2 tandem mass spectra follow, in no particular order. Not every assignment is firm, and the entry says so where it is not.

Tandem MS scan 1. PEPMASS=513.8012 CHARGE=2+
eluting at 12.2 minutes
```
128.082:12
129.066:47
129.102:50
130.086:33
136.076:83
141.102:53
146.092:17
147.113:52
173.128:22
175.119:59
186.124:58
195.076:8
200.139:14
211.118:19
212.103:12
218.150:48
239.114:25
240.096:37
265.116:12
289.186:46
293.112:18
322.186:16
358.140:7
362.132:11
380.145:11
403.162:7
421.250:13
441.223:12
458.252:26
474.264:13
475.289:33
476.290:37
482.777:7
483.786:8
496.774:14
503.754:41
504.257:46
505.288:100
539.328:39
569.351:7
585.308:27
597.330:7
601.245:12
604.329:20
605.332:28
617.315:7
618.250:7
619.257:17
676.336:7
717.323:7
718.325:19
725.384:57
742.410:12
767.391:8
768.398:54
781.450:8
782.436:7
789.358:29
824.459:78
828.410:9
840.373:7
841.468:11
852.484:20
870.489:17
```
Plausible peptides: {"(+57.02)-KVQRPWR": "75%"}
Measured neutral mass: 1025.588 Da
Peak assignments:
y1+	175.119
b1+	186.124
y3-NH3+	441.223
y3+	458.252
p-NH3++	505.288
b4+	569.351
y4-NH3+	597.330
y5-NH3+	725.384
y5+	742.410
y6-NH3+	824.459
b6+	852.484

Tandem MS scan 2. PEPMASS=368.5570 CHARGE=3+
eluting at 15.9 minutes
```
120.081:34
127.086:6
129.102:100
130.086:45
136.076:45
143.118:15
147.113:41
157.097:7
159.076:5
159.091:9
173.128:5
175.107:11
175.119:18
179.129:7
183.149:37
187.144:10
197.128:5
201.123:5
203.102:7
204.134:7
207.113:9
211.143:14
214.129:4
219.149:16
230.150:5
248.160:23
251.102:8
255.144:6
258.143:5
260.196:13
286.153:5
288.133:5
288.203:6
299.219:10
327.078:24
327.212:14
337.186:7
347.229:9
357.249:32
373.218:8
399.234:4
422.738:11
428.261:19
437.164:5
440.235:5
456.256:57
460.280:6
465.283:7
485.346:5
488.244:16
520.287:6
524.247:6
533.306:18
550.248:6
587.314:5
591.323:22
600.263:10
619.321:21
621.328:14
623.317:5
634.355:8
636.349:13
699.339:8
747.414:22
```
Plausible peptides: {"(+57.02)-RLEYKPIK": "80%"}
Measured neutral mass: 1102.649 Da
Peak assignments:
y1-H2O+	129.102
y1-NH3+	130.086
imm Y	136.076
y1+	147.113
y3++	179.129
b1+	214.129
y2+	260.196
a2+	299.219
b2+	327.212
y3+	357.249
b6++	422.738
a3+	428.261
b3+	456.256
y4+	485.346
a4+	591.323
b4+	619.321
b5+	747.414

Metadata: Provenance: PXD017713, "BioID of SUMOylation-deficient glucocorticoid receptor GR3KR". Species: Homo sapiens. The sample: strain: Flp-In 293 T-REx; material: cells; genotype: BirA*-GR3KR SUMOylation-deficient glucocorticoid receptor (K277,293,703R), tetracycline-inducible; treatment: vehicle (ethanol); time: 6 h; extract: Strep-Tactin biotin pull-down. The digest was prepared with trypsin. MS instrument: LTQ Orbitrap Elite | fragmentation: HCD.